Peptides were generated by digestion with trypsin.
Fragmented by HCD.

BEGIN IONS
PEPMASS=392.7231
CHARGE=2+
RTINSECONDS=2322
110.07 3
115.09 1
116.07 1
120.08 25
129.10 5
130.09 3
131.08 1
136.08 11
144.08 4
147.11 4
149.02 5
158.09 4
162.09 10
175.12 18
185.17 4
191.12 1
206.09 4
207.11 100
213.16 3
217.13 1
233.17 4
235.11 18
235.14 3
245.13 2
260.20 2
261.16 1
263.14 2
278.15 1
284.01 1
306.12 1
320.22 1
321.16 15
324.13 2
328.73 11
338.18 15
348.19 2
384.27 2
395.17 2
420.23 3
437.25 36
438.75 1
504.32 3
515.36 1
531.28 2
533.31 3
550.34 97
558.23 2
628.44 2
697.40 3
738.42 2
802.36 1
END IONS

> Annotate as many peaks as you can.
m/z 120.08: F immonium
m/z 136.08: Y immonium
m/z 158.09: y1-NH3
m/z 175.12: y1
m/z 185.17: int LV-CO
m/z 207.11: a2
m/z 213.16: int LV
m/z 233.17: int FL-CO
m/z 235.11: b2
m/z 235.14: int VY-CO
m/z 261.16: int FL
m/z 263.14: int VY
m/z 321.16: y2-NH3
m/z 338.18: y2
m/z 348.19: b3
m/z 420.23: y3-NH3
m/z 437.25: y3
m/z 533.31: y4-NH3
m/z 550.34: y4
m/z 697.40: y5

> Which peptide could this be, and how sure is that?
SFLVYR - 0.98

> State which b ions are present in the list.
b2 and b3.

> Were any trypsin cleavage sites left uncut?
There are none.

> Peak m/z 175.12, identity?
m/z 175.12 is y1: the last residue (R), charge 1+.

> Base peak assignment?
mz=207.11; ion=a2; description=the first 2 residues (SF), charge 1+, minus CO